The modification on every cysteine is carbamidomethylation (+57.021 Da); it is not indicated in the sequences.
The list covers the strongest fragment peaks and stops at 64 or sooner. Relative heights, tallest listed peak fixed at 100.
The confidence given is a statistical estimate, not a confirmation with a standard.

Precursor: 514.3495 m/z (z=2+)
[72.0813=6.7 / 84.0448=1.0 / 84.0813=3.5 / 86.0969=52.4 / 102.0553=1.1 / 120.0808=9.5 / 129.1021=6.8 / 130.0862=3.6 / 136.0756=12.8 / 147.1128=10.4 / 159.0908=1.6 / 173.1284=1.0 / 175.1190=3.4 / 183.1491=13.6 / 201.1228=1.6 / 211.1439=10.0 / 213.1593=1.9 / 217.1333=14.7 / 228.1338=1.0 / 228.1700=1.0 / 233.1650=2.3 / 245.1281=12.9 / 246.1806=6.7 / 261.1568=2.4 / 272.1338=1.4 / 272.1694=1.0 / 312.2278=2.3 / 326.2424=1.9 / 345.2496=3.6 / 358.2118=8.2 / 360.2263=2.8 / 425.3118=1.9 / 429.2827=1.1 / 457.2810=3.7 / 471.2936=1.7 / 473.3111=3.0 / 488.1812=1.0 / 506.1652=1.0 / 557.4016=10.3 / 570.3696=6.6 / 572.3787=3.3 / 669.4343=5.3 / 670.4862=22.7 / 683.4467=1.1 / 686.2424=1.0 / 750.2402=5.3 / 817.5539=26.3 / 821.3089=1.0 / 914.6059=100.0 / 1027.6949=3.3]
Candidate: LPFLVLVVK (very high)
Mods: none
Elemental formula: C53H90N10O10
Theoretical neutral mass: 1026.6841 Da
Intensity explained: 89%
Bonds covered: 8 of 8
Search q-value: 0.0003
Precursor neutral mass: 1026.684 Da
Residues the ladder does not order: none
Fragment ions: y8 (914.6059), immonium L/I (86.0969), y7 (817.5539), y6 (670.4862), int PF-CO (217.1333), a2 (183.1491), int PF (245.1281), y1 (147.1128), y5 (557.4016), b2 (211.1439), immonium F (120.0808), b3 (358.2118), y1-H2O (129.1021), y2 (246.1806), immonium V (72.0813), b5 (570.3696), int PFLVLV (669.4343), int PFLV (457.2810), y1-NH3 (130.0862), y3 (345.2496), immonium K-NH3 (84.0813), precursor (1027.6949), int FLVL (473.3111), int FLV (360.2263), int VLV (312.2278), int LVLV (425.3118), int LVL (326.2424), int LV (213.1593), b4 (471.2936), b6 (683.4467), y2-H2O (228.1700)

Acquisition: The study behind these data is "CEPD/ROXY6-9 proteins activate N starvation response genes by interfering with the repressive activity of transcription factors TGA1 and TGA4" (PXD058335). Derived from Arabidopsis thaliana. Digestion enzyme: trypsin. Spectrometer: Q Exactive HF. Processing: isotope clusters collapsed and converted to charge 1; other peaks left as measured.